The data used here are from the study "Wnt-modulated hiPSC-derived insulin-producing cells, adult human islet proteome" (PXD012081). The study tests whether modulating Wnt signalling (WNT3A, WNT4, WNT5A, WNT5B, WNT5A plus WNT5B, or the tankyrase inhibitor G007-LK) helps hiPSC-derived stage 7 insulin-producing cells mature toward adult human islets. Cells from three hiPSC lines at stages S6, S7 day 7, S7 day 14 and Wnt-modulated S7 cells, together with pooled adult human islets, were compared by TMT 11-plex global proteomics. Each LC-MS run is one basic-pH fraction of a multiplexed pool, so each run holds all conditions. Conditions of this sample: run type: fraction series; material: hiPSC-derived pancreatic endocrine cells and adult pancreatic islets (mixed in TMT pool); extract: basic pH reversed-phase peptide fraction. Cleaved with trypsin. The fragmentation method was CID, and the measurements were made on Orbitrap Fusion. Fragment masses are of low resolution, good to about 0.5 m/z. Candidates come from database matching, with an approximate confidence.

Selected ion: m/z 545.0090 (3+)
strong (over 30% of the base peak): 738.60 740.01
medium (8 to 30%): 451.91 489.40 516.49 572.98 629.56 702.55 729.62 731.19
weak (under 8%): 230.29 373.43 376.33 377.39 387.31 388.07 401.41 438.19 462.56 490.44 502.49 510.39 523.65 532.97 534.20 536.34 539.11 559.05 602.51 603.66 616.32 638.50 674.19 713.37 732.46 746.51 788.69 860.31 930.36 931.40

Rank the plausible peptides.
{"[TMT6plex]-GK[TMT6plex]EEEILK[TMT6plex]": "99%"}

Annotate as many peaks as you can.
376.33 (y1), 377.39 (y1 iso1), 387.31 (b3^2), 451.91 (b4^2), 489.40 (y2), 490.44 (y2 iso1), 516.49 (b5^2), 539.11 (p-18^3), 572.98 (b6^2), 602.51 (y3), 603.66 (y3 iso1), 629.56 (b7^2), 674.19 (y7^2)

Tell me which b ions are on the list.
b3, b4, b5, b6 and b7.

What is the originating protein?
Ribonucleases P/MRP protein subunit POP1 (POP1, Q99575), residues 257 to 264.